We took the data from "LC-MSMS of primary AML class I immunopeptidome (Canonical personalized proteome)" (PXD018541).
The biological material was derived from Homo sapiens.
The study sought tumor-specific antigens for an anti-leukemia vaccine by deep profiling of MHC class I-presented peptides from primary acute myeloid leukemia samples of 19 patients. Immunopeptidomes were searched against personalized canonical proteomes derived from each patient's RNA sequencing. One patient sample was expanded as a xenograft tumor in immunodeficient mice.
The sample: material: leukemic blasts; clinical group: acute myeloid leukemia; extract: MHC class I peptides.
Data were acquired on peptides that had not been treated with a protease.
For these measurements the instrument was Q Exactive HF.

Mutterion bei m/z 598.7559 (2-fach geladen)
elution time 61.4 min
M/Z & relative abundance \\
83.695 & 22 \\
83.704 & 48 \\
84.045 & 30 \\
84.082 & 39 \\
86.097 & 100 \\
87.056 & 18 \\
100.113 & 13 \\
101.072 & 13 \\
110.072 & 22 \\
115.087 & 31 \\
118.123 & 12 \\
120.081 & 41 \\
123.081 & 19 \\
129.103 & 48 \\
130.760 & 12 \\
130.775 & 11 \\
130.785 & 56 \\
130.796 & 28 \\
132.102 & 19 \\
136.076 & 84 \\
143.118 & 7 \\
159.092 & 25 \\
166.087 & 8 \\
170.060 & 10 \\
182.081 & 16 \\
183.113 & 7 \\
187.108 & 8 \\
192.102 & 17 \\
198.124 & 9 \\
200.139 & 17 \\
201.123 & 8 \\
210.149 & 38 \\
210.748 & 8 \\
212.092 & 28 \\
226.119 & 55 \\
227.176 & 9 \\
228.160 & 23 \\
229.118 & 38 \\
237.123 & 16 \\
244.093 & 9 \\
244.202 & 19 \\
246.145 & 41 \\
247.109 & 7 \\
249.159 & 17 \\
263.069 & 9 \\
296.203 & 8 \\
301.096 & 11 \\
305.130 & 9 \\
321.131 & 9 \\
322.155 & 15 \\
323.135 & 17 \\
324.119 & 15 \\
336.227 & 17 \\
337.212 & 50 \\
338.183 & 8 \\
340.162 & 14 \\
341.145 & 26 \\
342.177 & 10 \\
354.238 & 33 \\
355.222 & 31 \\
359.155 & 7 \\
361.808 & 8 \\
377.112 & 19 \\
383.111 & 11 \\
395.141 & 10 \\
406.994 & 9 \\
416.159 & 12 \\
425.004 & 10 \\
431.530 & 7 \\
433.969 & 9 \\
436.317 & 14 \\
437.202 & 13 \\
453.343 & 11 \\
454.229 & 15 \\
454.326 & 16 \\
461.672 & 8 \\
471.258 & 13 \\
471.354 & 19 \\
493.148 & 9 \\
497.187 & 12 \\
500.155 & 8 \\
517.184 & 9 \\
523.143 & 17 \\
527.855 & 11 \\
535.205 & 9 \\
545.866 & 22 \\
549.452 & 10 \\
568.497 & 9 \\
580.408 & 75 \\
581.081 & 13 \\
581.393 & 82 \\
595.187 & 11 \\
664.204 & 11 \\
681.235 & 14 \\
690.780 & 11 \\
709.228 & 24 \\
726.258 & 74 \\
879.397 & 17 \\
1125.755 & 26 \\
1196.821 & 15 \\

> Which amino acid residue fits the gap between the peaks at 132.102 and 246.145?
Observed 114.043, residue mass 114.043, matched to asparagine (N).

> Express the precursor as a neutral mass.
The expression (m/z − 1.00728) × 2 evaluates to 1195.497 Da.

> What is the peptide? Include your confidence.
1) WYM(ox)DNPQNL (99%)

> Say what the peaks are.
- 84.05: imm(Q-17)
- 86.10: imm(L/I)
- 87.06: imm(N)
- 101.07: imm(Q)
- 132.10: y1
- 136.08: imm(Y)
- 159.09: imm(W)
- 229.12: y2-17
- 246.15: y2
- 322.16: a2
- 340.16: NPQ internal
- 377.11: M(ox)DN internal
- 454.23: y4-17
- 471.26: y4
- 497.19: b3
- 709.23: b5-17
- 726.26: b5